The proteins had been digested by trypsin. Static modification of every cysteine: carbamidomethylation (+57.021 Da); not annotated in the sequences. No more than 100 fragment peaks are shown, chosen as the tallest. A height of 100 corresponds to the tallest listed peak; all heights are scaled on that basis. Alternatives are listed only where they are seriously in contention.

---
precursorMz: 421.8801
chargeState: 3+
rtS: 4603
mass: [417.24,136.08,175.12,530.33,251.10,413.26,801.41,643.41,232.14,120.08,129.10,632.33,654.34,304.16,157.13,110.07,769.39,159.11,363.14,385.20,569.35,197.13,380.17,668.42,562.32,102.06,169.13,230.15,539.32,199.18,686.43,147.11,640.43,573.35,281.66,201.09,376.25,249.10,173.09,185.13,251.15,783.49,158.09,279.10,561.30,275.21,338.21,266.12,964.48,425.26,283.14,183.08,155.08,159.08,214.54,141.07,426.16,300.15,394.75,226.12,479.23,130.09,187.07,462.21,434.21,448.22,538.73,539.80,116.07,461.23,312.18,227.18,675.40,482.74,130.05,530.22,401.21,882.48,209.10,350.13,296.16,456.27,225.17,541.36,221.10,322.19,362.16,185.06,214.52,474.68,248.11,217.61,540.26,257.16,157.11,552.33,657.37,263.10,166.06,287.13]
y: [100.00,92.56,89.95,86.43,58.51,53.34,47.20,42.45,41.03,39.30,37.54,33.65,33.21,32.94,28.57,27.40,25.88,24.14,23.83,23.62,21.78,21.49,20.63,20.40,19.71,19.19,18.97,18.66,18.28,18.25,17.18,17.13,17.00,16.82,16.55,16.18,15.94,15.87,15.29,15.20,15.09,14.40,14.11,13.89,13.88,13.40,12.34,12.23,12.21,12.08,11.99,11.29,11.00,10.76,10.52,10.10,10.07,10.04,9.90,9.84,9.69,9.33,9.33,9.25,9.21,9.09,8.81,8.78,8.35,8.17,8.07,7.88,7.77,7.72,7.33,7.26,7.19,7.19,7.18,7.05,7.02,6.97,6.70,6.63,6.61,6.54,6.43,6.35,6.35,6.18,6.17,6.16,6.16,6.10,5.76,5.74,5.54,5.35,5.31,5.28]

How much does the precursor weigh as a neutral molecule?
1262.618 Da, found by subtracting 1.00728 from the m/z and multiplying the difference by 3.

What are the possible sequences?
IADYFDYTKK
Estimated probability: 99%

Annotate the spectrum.
136.08 imm Y, 801.41 y6, 120.08 imm F, 129.10 y1-H2O, 654.34 y5, 157.13 a2, 539.32 y4, 147.11 y1, 376.25 y3, 185.13 b2, 275.21 y2, 964.48 y7, 426.16 int. DYF, 300.15 b3, 130.09 y1-NH3, 482.74 y7 2+, 401.21 y6 2+, 350.13 int. ADY, 540.26 y8 2+

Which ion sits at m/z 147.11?
The peak at m/z 147.11 is the ion y1, which here means the last residue (K), charge 1+.

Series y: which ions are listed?
y1, y2, y3, y4, y5, y6, y7 and y8.

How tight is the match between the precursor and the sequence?
From the calculated m/z, 421.8800, an error of +0.1 ppm follows.